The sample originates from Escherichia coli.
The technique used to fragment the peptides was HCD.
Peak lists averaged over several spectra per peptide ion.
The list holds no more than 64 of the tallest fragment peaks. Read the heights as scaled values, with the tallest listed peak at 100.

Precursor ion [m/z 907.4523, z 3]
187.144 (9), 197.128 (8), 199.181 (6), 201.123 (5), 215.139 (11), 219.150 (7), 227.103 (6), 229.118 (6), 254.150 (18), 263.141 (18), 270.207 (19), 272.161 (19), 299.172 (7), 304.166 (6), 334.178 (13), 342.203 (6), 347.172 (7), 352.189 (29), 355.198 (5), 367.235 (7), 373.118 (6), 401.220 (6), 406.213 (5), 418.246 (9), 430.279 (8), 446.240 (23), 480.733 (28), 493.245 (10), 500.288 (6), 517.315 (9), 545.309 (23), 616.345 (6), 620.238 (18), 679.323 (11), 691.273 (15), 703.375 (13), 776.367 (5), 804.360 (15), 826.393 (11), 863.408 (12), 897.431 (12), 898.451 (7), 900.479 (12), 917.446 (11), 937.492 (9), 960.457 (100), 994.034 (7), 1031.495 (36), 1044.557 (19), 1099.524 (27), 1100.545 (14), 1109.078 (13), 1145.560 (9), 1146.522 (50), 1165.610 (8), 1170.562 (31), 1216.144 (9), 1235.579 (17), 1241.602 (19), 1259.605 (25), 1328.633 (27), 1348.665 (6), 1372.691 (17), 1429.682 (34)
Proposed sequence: VFGAAVPEMFDAILLDAPC(cam)SGEGVVR 99%
Mods: carbamidomethylation on C19 | Molecular formula: C121H190N30O37S2 | Theoretical neutral mass: 2719.3350 Da | Explained intensity: 53% | From protein: Ribosomal RNA small subunit methyltransferase F (rsmF, P76273) | Taxon: Escherichia coli
Matched peaks:
- 430.279: y_4
- 616.345: y_6 +GE
- 703.375: y_7 +S
- 352.189: y_7^2
- 863.408: y_8 +C(cam)
- 960.457: y_9 +P
- 480.733: y_9^2
- 1031.495: y_10 +A
- 1146.522: y_11 +D
- 1259.605: y_12 +L
- 1372.691: y_13 +L
- 304.166: b_3 +VFG
- 446.240: b_5 +AA
- 545.309: b_6 +V
- 1235.579: b_12
- 1348.665: b_13 +I
- 1241.602: y_12-H2O
- 219.150: a_2
- 418.246: a_5
- 517.315: a_6
- 197.128: int(VP)
- 201.123: int(LD-CO)
- 227.103: int(PE)
- 229.118: int(LD)
- 299.172: int(GAAV)
- 342.203: int(LLD)
- 347.172: int(FGAA)
- 620.238: int(PEMFD)
- 691.273: int(PEMFDA)